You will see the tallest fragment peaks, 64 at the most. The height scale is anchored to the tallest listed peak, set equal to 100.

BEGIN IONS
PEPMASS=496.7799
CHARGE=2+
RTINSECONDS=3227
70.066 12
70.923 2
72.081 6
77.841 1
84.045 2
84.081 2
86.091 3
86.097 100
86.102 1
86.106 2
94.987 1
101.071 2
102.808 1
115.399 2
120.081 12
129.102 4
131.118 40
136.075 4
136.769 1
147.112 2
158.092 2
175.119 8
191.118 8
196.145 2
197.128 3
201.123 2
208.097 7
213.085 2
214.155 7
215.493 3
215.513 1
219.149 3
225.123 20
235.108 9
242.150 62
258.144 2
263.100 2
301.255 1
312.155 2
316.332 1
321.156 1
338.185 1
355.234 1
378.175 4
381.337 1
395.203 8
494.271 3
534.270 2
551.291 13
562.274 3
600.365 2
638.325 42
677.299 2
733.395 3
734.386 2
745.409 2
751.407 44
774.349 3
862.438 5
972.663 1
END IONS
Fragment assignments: 72.081 = immonium V; 84.045 = immonium Q-NH3; 86.097 = immonium L/I; 101.071 = immonium Q; 136.075 = immonium Y; 158.092 = y1-NH3; 175.119 = y1; 201.123 = IS internal; 214.155 = a2; 225.123 = b2-NH3; 242.150 = b2; 258.144 = ISG internal; 321.156 = y2-NH3; 338.185 = y2; 355.234 = b3; 378.175 = y3-NH3; 395.203 = y3; 494.271 = y4; 534.270 = y5-NH3; 551.291 = y5; 638.325 = y6; 733.395 = y7-H2O; 734.386 = y7-NH3; 751.407 = y7; 862.438 = y8-NH3
Best hit: LQISGVGYR
ID confidence: 99%
PTMs: none
Calculated mass: 991.5451 Da
Error: +0.2 ppm
Explained intensity: 71%
Backbone bonds with an ion: 7 of 8
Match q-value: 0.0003
Order not fixed by the main ion series: L1-Q2

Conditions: Conditions of this sample: method: Q Exactive HF. Proteolytic enzyme: trypsin. Fragmented using HCD.